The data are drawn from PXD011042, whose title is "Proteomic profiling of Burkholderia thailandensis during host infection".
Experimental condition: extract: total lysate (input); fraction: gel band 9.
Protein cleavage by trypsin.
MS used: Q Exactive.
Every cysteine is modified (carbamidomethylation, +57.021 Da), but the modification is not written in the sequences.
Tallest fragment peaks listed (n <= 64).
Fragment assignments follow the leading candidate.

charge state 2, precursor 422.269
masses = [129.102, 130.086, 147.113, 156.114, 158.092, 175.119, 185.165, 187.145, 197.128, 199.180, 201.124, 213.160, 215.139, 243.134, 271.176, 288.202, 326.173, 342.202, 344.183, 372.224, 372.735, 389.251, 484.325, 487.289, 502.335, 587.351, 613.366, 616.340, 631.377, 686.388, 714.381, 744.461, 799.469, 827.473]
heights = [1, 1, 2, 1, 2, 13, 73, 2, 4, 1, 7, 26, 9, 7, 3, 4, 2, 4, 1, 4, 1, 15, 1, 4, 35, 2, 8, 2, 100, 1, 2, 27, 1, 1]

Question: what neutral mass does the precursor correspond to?
A neutral mass of 842.523 Da follows from (m/z − 1.00728) × 2.

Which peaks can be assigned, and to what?
y1 +R = 175.119, y2 +L = 288.202, y3 +T = 389.251, y4 +I = 502.335, y5 +E = 631.377, y6 +L = 744.461, y6++ = 372.735, b2 +VL = 213.160, b3 +E = 342.202, y1-NH3 = 158.092, y2-NH3 = 271.176, y3-NH3 = 372.224, y4-H2O = 484.325, y5-H2O = 613.366, a2 = 185.165, int IT-CO = 187.145, int IT-H2O = 197.128, int IT = 215.139, int LE = 243.134, int EIT-H2O = 326.173, int EIT = 344.183

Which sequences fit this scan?
VLEITLR 99%

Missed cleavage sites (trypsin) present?
None present.

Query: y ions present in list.
y1, y2, y3, y4, y5 and y6.

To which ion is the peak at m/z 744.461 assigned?
The signal at m/z 744.461 is annotated y6: the last 6 residues (LEITLR), charge 1+.